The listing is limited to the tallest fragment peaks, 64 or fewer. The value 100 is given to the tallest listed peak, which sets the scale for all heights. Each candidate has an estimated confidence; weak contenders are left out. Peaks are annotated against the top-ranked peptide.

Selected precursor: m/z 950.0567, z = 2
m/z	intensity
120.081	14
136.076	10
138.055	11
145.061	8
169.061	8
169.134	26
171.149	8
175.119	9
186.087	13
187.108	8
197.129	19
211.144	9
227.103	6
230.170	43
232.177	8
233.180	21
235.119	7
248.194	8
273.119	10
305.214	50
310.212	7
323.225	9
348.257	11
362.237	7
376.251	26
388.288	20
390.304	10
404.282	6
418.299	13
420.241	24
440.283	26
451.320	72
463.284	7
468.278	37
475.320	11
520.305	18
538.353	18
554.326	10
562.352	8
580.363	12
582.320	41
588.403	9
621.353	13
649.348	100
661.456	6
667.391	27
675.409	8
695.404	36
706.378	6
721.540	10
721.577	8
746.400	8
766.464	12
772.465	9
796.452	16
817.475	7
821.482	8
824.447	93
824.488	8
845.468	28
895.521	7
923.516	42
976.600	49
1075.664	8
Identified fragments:
mz,ion
451.320,y1
580.363,y2
667.391,y3
766.464,y4
976.600,y6
1075.664,y7
468.278,b1
582.320,b2
695.404,b3
824.447,b4
923.516,b5
562.352,y2-H2O
554.326,a2
796.452,a4
895.521,a5
169.134,internal-VP-CO
187.108,internal-VS
197.129,internal-VP
211.144,internal-PL
310.212,internal-VPL
136.076,imm Y
305.214,tag ion
Likeliest peptide: (tmtpro)-YNLEVPLVSEK(tmtpro)
Est. probability: 99%
Mods: a TMTpro tag on the N-terminus and a TMTpro tag on K11
Observed mass: 1898.099 Da
Stretches of unproven order: P6-L7

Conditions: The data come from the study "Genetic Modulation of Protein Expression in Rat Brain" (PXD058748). Taxonomy: Rattus norvegicus. Experimental condition: material: whole brain. Proteins were proteolysed with trypsin. Data were collected with HCD fragmentation on Orbitrap Fusion.